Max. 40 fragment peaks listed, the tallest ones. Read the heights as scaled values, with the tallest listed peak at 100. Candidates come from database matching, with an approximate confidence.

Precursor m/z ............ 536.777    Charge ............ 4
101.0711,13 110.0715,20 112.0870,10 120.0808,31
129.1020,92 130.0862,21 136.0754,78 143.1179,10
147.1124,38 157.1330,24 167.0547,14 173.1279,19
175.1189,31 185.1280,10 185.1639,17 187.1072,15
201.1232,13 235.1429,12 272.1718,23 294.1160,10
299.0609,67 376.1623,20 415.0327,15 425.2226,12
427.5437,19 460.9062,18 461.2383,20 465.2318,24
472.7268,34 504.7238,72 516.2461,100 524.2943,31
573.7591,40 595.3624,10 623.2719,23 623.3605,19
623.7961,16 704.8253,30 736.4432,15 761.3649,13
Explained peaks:
y1: 175.1189
y2: 272.1718
y7(2+): 472.7268
y8(2+): 516.2461
y9(2+): 573.7591
y11(2+): 704.8253
y12(2+): 761.3649
b4: 425.2226
b5: 524.2943
b6: 623.3605
b7: 736.4432
a6: 595.3624
imm R-NH3: 112.0870
imm Y: 136.0754
What it could be:
1. RNPGVVIYVN[Deamidated]SRPC[Carbamidomethyl]C[Carbamidomethyl]VPR: 0.99
Elemental formula: C91H150N30O26S2
Calculated monoisotopic mass: 2143.0779 Da
Cleavages seen: 9 of 17
Residues whose order the peaks leave open: R1-G4, Y8-V9, R12-V16

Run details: The sample was sourced from Homo sapiens. Digestion enzyme: trypsin. The method of fragmentation was HCD.